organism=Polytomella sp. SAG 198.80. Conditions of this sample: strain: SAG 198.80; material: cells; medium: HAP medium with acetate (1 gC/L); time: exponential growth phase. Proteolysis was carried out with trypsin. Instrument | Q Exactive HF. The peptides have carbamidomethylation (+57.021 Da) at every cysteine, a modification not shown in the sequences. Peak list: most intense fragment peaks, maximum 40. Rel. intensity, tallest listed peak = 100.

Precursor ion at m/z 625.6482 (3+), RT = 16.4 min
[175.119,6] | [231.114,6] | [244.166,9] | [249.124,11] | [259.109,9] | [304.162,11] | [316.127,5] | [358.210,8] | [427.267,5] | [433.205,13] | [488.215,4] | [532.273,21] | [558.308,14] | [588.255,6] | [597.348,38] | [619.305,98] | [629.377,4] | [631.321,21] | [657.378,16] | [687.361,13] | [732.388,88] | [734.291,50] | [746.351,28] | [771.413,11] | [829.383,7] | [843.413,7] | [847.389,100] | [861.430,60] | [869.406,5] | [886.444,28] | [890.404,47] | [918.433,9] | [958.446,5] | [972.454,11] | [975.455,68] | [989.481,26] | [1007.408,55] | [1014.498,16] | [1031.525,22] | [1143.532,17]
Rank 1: KVAQMVNDQELSVEER (99%)
Modifications: none; Chemical formula: C77H131N23O29S; Calculated mass: 1873.9204 Da; Precursor error: +1.3 ppm; Share of listed intensity explained: 43%; Bond coverage: 12 of 15; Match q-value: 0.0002; Protein match: 14-3-3 domain-containing protein (PPAR00522_LOCUS3004, A0A7S0YEX3); Position in protein: 32-47; Order not shown by the fragments: K1-Q4
Ion assignments: 175.119 y1, 304.162 y2, 427.267 b4, 433.205 y3, 532.273 y4, 558.308 b5, 619.305 y5, 629.377 a6, 657.378 b6, 732.388 y6, 771.413 b7, 843.413 y7-H2O, 861.430 y7, 886.444 b8, 989.481 y8, 1014.498 b9